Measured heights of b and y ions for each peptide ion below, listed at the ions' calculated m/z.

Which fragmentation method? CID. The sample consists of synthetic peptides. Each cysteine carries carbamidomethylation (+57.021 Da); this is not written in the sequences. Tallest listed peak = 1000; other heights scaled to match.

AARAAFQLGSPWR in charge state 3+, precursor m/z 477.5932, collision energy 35
143.081 = 5 = b2
175.119 = 7 = y1
181.103 = 1 = y2(2+)
185.614 = 4 = b4(2+)
221.132 = 1 = b5(2+)
229.629 = 25 = y3(2+)
273.145 = 15 = y4(2+)
294.666 = 23 = b6(2+)
299.183 = 9 = b3
301.656 = 11 = y5(2+)
358.696 = 507 = b7(2+)
361.198 = 15 = y2
370.220 = 7 = b4
415.238 = 1000 = b8(2+)
441.257 = 34 = b5
443.748 = 288 = b9(2+)
458.251 = 186 = y3
487.264 = 137 = b10(2+)
495.761 = 17 = y8(2+)
531.280 = 8 = y9(2+)
535.791 = 9 = b11(2+)
545.283 = 161 = y4
566.799 = 3 = y10(2+)
588.325 = 72 = b6
602.305 = 573 = y5
628.830 = 14 = b12(2+)
644.849 = 18 = y11(2+)
680.368 = 3 = y12(2+)
715.389 = 176 = y6
716.384 = 279 = b7
829.468 = 26 = b8
843.447 = 10 = y7
886.489 = 8 = b9
973.521 = 7 = b10
990.516 = 1 = y8
1070.574 = 1 = b11

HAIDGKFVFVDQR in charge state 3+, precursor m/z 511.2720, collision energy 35
175.119 = 12 = y1
209.103 = 153 = b2
219.111 = 91 = b4(2+)
259.140 = 1 = y4(2+)
303.178 = 1000 = y2
311.669 = 15 = b6(2+)
322.187 = 46 = b3
332.674 = 20 = y5(2+)
382.208 = 13 = y6(2+)
385.203 = 161 = b7(2+)
418.204 = 91 = y3
434.737 = 269 = b8(2+)
437.214 = 264 = b4
455.743 = 37 = y7(2+)
494.236 = 156 = b5
517.273 = 91 = y4
548.301 = 230 = y9(2+)
557.806 = 50 = b10(2+)
605.814 = 31 = y10(2+)
622.331 = 216 = b6
662.356 = 171 = y11(2+)
664.341 = 630 = y5
679.349 = 12 = b12(2+)
697.875 = 214 = y12(2+)
763.410 = 219 = y6
769.399 = 37 = b7
868.468 = 31 = b8
910.478 = 97 = y7
1015.536 = 2 = b9
1038.573 = 1 = y8
1095.595 = 1 = y9
1114.604 = 1 = b10
1210.621 = 1 = y10
1229.631 = 1 = b11

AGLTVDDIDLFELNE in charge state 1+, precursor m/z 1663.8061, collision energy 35
504.230 = 10 = y4
557.293 = 76 = b6
651.298 = 35 = y5
672.320 = 89 = b7
764.383 = 45 = y6
785.404 = 169 = b8
879.409 = 97 = y7
900.431 = 558 = b9
992.494 = 107 = y8
1013.515 = 538 = b10
1107.520 = 102 = y9
1160.583 = 785 = b11
1222.547 = 121 = y10
1289.626 = 926 = b12
1321.616 = 28 = y11
1402.710 = 1000 = b13
1422.663 = 48 = y12
1516.753 = 914 = b14
1535.748 = 38 = y13
1592.769 = 55 = y14

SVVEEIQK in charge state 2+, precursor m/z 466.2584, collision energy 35
147.113 = 18 = y1
187.108 = 264 = b2
259.153 = 1 = y4(2+)
275.171 = 12 = y2
286.176 = 72 = b3
323.674 = 1 = y5(2+)
373.208 = 181 = y6(2+)
388.255 = 12 = y3
415.219 = 20 = b4
422.742 = 9 = y7(2+)
517.298 = 41 = y4
544.261 = 10 = b5
646.341 = 203 = y5
657.345 = 21 = b6
745.409 = 1000 = y6
785.404 = 52 = b7
844.477 = 1 = y7

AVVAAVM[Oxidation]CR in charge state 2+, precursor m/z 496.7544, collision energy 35
171.113 = 85 = b2
175.119 = 22 = y1
270.181 = 162 = b3
291.130 = 7 = y4(2+)
326.649 = 24 = y5(2+)
335.150 = 101 = y2
341.218 = 155 = b4
362.167 = 46 = y6(2+)
411.702 = 1000 = y7(2+)
412.255 = 1000 = b5
461.236 = 20 = y8(2+)
482.185 = 242 = y3
511.324 = 95 = b6
581.253 = 365 = y4
652.291 = 333 = y5
658.359 = 67 = b7
723.328 = 359 = y6
818.390 = 20 = b8
822.396 = 122 = y7
921.464 = 1 = y8

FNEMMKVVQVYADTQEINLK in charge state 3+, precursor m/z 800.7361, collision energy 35
244.166 = 11 = y4(2+)
260.197 = 128 = y2
262.119 = 49 = b2
308.687 = 4 = y5(2+)
372.716 = 27 = y6(2+)
374.240 = 588 = y3
391.161 = 100 = b3
391.172 = 100 = b6(2+)
423.240 = 30 = y7(2+)
487.324 = 319 = y4
490.241 = 62 = b8(2+)
516.272 = 76 = y9(2+)
522.202 = 77 = b4
554.270 = 402 = b9(2+)
597.804 = 238 = y10(2+)
603.804 = 531 = b10(2+)
616.366 = 441 = y5
647.338 = 223 = y11(2+)
653.242 = 134 = b5
685.336 = 621 = b11(2+)
711.367 = 292 = y12(2+)
720.854 = 591 = b12(2+)
744.425 = 676 = y6
760.901 = 73 = y13(2+)
778.368 = 402 = b13(2+)
781.337 = 136 = b6
828.892 = 495 = b14(2+)
845.473 = 286 = y7
874.483 = 277 = y15(2+)
880.406 = 122 = b7
892.921 = 145 = b15(2+)
940.003 = 106 = y16(2+)
960.500 = 977 = y8
979.474 = 336 = b8
1005.524 = 406 = y17(2+)
1013.984 = 677 = b17(2+)
1031.537 = 1000 = y9
1070.045 = 177 = y18(2+)
1071.006 = 579 = b18(2+)
1107.533 = 243 = b9
1127.066 = 34 = y19(2+)
1194.600 = 479 = y10
1206.601 = 322 = b10
1293.668 = 110 = y11
1369.664 = 81 = b11
1421.727 = 20 = y12
1440.701 = 43 = b12
1555.728 = 9 = b13
1619.864 = 3 = y14
1656.776 = 5 = b14
1784.835 = 2 = b15

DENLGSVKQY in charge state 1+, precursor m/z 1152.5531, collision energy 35
359.120 = 36 = b3
438.235 = 302 = y3
472.204 = 50 = b4
529.225 = 36 = b5
537.303 = 109 = y4
616.257 = 80 = b6
624.335 = 64 = y5
681.357 = 184 = y6
715.326 = 111 = b7
794.441 = 125 = y7
843.421 = 60 = b8
908.484 = 238 = y8
971.479 = 1000 = b9
1037.526 = 395 = y9